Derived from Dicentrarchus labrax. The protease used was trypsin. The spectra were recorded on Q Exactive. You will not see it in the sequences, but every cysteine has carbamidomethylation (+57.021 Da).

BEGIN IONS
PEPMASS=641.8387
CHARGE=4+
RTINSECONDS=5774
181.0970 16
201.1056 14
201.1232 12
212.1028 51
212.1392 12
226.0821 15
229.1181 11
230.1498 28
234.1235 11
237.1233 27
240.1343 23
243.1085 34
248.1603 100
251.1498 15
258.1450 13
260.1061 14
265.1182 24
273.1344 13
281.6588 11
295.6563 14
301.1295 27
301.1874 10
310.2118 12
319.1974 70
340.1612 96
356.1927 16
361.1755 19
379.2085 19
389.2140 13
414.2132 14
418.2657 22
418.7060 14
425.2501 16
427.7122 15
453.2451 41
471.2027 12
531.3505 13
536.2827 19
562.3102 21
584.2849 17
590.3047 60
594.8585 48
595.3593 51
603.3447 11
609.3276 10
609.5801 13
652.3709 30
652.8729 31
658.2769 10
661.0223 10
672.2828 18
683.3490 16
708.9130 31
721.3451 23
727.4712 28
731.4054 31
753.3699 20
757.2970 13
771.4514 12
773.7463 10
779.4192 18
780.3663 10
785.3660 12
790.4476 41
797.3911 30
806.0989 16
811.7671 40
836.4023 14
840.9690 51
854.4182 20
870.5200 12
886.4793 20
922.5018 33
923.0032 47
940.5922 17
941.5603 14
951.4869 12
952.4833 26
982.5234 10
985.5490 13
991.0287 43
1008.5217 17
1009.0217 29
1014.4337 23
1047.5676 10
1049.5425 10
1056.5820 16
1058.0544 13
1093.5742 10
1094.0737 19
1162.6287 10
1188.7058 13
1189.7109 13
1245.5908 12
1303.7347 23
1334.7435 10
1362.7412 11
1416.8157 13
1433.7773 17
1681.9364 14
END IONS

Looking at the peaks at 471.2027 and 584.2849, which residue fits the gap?
Observed difference: 113.0822. Matching residue: leucine or isoleucine (L/I). Residue mass: 113.0841.

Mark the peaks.
a2 = 201.1056, y4-NH3 2+ = 201.1232, y2-H2O = 230.1498, y2 = 248.1603, y3-H2O = 301.1874, internal-PVL = 310.2118, y3 = 319.1974, internal-PNQ = 340.1612, internal-NQL = 356.1927, b6 2+ = 361.1755, internal-QLH = 379.2085, internal-LHY = 414.2132, y4 = 418.2657, internal-PNQL = 453.2451, b4 = 471.2027, y5 = 531.3505, b5 = 584.2849, internal-PNQLH = 590.3047, y11 2+ = 594.8585, y11 2+ iso1 = 595.3593, y12 2+ = 652.3709, y12 2+ iso1 = 652.8729, y17 3+ = 661.0223, y13 2+ = 708.9130, b6 = 721.3451, y7 = 727.4712, internal-PNQLHY = 753.3699, y20 3+ = 779.4192, y14 2+ = 790.4476, y21 3+ = 811.7671, y15 2+ = 840.9690, y16 2+ = 922.5018, y16 2+ iso1 = 923.0032, y9 = 940.5922, y17-NH3 2+ = 982.5234, y17 2+ = 991.0287, y18 2+ = 1047.5676, y11 = 1188.7058, y11 iso1 = 1189.7109, y12 = 1303.7347, y13 = 1416.8157

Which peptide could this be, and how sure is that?
MPNQLHYTYLDTFGRPVLVATK 0.99

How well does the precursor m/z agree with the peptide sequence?
Theoretical m/z = 641.8387, thus error = 0.0 ppm.

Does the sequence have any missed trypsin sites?
Missed sites: 0.

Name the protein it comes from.
Dolichyl-diphosphooligosaccharide--protein glycosyltransferase subunit 1 (rpn1, A0A8C4HS16), residues 389 to 410.

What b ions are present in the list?
b4, b5 and b6.